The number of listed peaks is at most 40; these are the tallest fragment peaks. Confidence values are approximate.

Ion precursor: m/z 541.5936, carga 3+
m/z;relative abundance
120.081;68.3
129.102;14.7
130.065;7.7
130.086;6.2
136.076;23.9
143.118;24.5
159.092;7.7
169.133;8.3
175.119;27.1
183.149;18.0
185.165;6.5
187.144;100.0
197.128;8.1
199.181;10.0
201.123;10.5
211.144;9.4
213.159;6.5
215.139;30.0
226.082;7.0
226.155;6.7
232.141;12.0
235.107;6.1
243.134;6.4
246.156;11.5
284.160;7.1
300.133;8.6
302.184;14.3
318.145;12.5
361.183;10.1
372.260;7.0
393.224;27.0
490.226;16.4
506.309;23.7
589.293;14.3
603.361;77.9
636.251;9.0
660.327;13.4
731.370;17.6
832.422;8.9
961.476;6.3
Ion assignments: 175.119 is y1 +R | 232.141 is y2 +G | 361.183 is y3 +E | 490.226 is y4 +E | 589.293 is y5 +V | 660.327 is y6 +A | 731.370 is y7 +A | 120.081 is immonium F
Assignment: DDNFSTIVAAVEEGR
Probability correct: 0.99
Theoretical neutral mass: 1621.7584 Da
Error: +0.4 ppm
Bonds covered: 7 of 14
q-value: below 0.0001
Precursor neutral mass: 1621.759 Da
Cleavage: one end was not made by the enzyme

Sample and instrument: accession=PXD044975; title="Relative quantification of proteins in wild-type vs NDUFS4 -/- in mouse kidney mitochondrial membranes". The specimen is from Mus musculus. Sample conditions: material: kidney mitochondrial membranes; genotype: wild type; health: healthy; time: age 4-5 weeks. Protein digestion was performed with trypsin. Run on Q Exactive HF, fragmented with HCD.